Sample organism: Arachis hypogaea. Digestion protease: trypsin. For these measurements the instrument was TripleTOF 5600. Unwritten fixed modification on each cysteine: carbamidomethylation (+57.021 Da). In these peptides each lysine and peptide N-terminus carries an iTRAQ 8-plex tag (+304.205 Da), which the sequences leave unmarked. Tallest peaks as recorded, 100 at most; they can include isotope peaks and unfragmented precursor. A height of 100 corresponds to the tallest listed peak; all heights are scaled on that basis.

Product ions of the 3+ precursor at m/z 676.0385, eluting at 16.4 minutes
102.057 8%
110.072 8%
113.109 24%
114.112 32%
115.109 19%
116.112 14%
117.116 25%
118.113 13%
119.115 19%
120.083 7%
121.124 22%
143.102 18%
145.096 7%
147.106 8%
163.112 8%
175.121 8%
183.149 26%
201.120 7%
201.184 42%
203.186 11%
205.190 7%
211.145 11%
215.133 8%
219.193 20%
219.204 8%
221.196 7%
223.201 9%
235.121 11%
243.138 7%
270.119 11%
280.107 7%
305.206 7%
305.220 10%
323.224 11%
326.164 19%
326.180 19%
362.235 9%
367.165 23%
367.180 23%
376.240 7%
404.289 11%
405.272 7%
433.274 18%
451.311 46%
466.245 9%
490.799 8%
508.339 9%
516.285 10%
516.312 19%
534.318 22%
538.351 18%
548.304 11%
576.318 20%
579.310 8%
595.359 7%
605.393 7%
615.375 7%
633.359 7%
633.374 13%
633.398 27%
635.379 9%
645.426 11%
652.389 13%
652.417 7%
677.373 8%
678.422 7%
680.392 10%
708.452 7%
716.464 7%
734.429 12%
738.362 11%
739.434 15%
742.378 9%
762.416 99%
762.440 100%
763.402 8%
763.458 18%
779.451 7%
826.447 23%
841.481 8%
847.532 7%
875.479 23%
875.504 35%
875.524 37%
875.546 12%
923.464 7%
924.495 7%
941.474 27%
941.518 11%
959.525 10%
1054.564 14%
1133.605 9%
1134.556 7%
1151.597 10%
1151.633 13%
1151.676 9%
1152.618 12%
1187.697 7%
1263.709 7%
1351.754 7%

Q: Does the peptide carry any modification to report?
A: No, none to report.

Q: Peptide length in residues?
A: The peptide has 14 residues.

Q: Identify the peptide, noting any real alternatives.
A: GATVEIPLDSSNSK [99%]

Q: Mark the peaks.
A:
ion	m/z
y1	451.311
y2	538.351
y3	652.389
y4	739.434
y5	826.447
y6	941.474
y7	1054.564
y8	1151.633
y8 2+	576.318
b1	362.235
b2	433.274
b3	534.318
b4	633.398
b5	762.440
b6	875.504
y3-NH3	635.379
y6-H2O	923.464
y8-H2O	1133.605
b3-H2O	516.312
b4-H2O	615.375
a2	405.272
a4	605.393
imm(E)	102.057
tag reporter	113.109
tag reporter	114.112
tag reporter	115.109
tag reporter	116.112
tag reporter	117.116
tag reporter	118.113
tag reporter	119.115

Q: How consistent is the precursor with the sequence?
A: Expected m/z 676.0474; deviation -13.2 ppm.

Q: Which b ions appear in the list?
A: b1, b2, b3, b4, b5 and b6.

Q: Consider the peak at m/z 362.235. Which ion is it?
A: The peak at m/z 362.235 is assigned to b1, which represents the first residue (G), charge 1+.